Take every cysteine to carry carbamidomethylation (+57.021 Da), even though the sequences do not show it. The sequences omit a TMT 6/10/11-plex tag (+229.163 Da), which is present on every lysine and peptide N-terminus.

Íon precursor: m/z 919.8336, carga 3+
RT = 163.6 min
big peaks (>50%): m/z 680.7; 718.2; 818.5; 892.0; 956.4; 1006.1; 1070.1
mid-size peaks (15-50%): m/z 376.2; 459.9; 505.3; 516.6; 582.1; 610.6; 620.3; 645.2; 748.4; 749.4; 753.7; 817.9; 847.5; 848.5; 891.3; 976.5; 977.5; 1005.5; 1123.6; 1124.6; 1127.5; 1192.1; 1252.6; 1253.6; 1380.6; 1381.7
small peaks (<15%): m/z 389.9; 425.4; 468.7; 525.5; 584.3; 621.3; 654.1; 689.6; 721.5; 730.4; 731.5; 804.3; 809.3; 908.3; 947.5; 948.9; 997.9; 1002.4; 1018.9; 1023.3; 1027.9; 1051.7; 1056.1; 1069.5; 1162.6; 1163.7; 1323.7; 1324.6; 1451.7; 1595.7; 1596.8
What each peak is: 376.2 y1 +K, 505.3 y2 +E, 620.3 y3 +D, 748.4 y4 +Q, 847.5 y5 +V, 976.5 y6 +E, 1123.6 y7 +F, 1252.6 y8 +E, 1323.7 y9 +A, 1380.6 y10 +G, 1451.7 y11 +A, 1595.7 y13 +GS, 1018.9 y18++, 584.3 b3 +LLQ, 721.5 b4 +H, 389.9 b5++ +G, 425.4 b6++ +A, 468.7 b7++ +S, 525.5 b8++ +L, 1162.6 b9 +L, 582.1 b9++, 610.6 b10++ +G, 654.1 b11++ +S, 689.6 b12++ +A, 718.2 b13++ +G, 753.7 b14++ +A, 817.9 b15++ +E, 891.3 b16++ +F, 956.4 b17++ +E, 1005.5 b18++ +V, 1069.5 b19++ +Q, 1127.5 b20++ +D, 1192.1 b21++ +E, 730.4 y4-H2O, 947.5 b17-NH3++ or b17-H2O++, 621.3 y3 M+1, 749.4 y4 M+1, 848.5 y5 M+1, 1124.6 y7 M+1, 1163.7 b9 M+1, 1253.6 y8 M+1, 1596.8 y13 M+1
First choice: LLQHGASLLGSAGAEFEVQDEK (99%)
Elemental formula: C116[13C]8H199N29[15N]2O39 | Precursor mass error: +1.4 ppm | Matched intensity: 63% | Residues whose order the peaks leave open: L1-Q3

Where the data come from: Taxon: Homo sapiens. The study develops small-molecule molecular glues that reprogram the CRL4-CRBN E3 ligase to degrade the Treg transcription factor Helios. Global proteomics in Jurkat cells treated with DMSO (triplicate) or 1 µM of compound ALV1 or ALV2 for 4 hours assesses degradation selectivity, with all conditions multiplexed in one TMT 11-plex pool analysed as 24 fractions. The sample: run type: fraction series; strain: Jurkat; material: cells; health: T-cell acute lymphoblastic leukemia cell line; time: 4 hours; tmt channels: vehicle (DMSO) x3, ALV1 1 µM, ALV2 1 µM; fraction: 5. The protease here was trypsin. The spectra come from Orbitrap Fusion Lumos, and fragmentation was by CID. Fragment masses are of low resolution, good to about 0.5 m/z.